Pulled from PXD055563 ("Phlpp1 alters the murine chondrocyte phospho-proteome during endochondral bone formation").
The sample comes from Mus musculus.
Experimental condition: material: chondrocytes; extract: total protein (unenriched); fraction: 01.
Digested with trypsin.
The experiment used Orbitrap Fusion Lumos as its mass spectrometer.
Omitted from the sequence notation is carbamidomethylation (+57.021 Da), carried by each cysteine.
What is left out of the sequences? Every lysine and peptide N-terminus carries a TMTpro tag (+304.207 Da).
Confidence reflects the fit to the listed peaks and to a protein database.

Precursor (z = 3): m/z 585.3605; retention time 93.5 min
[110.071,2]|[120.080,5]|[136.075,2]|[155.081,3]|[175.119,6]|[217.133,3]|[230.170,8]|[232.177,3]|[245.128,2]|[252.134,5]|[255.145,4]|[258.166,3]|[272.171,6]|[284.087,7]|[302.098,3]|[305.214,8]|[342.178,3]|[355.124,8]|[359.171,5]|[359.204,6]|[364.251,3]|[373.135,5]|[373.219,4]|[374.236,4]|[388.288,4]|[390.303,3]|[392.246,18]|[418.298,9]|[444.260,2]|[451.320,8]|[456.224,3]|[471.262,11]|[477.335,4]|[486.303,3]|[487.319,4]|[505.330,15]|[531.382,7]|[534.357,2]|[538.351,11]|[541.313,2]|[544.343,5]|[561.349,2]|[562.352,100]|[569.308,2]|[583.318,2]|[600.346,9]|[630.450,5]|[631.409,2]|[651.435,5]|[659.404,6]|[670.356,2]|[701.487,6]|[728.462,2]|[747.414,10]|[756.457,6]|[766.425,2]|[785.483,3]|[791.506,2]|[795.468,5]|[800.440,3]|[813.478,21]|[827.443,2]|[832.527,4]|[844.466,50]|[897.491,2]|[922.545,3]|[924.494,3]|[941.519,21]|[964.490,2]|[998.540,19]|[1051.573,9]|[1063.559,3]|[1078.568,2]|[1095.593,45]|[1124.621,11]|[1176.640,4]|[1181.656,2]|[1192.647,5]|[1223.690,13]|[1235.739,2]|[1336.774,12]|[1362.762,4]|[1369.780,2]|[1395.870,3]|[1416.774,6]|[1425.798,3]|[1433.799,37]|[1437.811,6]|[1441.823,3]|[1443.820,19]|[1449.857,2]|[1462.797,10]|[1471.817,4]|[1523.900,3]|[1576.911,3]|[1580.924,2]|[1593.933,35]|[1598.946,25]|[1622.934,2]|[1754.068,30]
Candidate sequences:
#1 LIVAMMKPSR, probability 0.90
Elemental formula: C66[13C]14H142N16[15N]4O18S2
Backbone bonds with an ion: 8 of 9
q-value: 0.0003
Species: Mus musculus
Measured neutral mass: 1753.060 Da
Ion assignments:
mz,ion
175.119,y1
245.128,y2-NH3
305.214,tag ion
342.178,y3-NH3
359.204,y3
390.303,a1
418.298,b1
531.382,b2
630.450,b3
701.487,b4
791.506,y4
832.527,b5
922.545,y5
1124.621,y7
1223.690,y8
1336.774,y9
1395.870,b7
1754.068,parent
Another precursor seems to contribute: SLGPPGPPFNITPR (3+), giving y2 272.171, y3 373.219, y4 486.303, b2 505.330, b3 562.352, y5 600.346, b4 659.404, y6 747.414, b5 756.457, b6 813.478, y7 844.466, y8 941.519, y9 998.540, y10 1095.593, y11 1192.647